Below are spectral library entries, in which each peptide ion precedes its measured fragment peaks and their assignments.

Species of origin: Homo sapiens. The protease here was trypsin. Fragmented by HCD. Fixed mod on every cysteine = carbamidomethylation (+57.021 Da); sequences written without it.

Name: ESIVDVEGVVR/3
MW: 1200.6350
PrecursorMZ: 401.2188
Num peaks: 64
101.060 49
102.055 46 a_1
104.053 11
119.050 14
120.081 62
129.103 24 GV-CO internal
130.050 3
130.065 9
130.087 19
133.086 7
136.076 31
143.118 10
147.113 22
150.058 7
157.097 3 GV internal
158.092 10 y_1-NH3
159.076 3
159.091 3
170.059 6
173.055 4
175.119 61 y_1
183.113 3 SI-H2O internal
185.056 15
185.116 14
185.165 3
187.108 16 VD-CO internal
199.071 4 b_2-H2O
199.181 3
201.123 12 SI internal
203.066 8
215.102 11 VD internal
217.081 4 b_2
229.119 4 VE internal
239.089 10
257.160 12 y_2-NH3
272.172 29
274.187 28 y_2
284.160 4
288.082 16
292.167 3
294.146 4
310.178 13
312.155 22 b_3-H2O
322.186 4
328.186 11 IVD internal
330.166 9 b_3
345.491 6
373.256 8 y_3
383.226 11
411.224 15 b_4-H2O
413.166 4
413.252 3 y_4-NH3
430.212 12
430.277 100 y_4
457.245 9
486.752 18
516.264 4 a_5
526.249 9 b_5-H2O
541.311 22 y_5-H2O
544.262 17 b_5
559.320 33 y_5
663.325 10
798.391 7
826.383 4
Conf.: almost certain

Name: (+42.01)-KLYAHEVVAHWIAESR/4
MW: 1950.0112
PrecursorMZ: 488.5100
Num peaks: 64
101.072 4
102.055 6 imm(E)
110.072 100 imm(H)
120.081 27
126.092 53
129.103 15
130.066 9
130.087 5
132.081 4
136.076 25 imm(Y)
143.118 13 a_1
147.113 7
157.133 4 IA-CO internal
158.092 5 y_1-NH3
159.092 64 imm(W)
170.060 3
171.113 5 b_1
173.129 4
175.119 15 y_1
181.109 5 AH-CO internal
185.128 3 IA internal
191.118 6
199.181 7
201.123 7 EV-CO internal
209.104 9 AH internal
229.118 5 EV internal
244.165 10
245.125 7 y_2-NH3
249.160 8 LY-CO internal
256.202 32 a_2
260.197 5
262.151 27 y_2
267.110 5 HE internal
272.174 12
277.153 3 LY internal
284.197 14 b_2
328.184 4 b_5^2
338.146 4 AHE internal
372.165 4 YAH internal
372.690 4 y_6-NH3^2
391.194 5 y_3
392.703 6 b_6^2
412.257 10
428.244 4
447.265 5 b_3
449.730 6 y_7^2
462.231 38 y_4
478.579 6 y_12^3
485.249 4 y_8^2
536.283 5
575.315 40 y_5
582.362 17
648.839 5 y_11^2
695.447 13
717.369 4 y_12^2
761.394 25 y_6
770.388 5
784.400 6 b_6
865.556 9
883.467 9 b_7
898.455 5 y_7
969.489 4 y_8
982.533 6 b_8
1053.571 10 b_9
Conf.: almost certain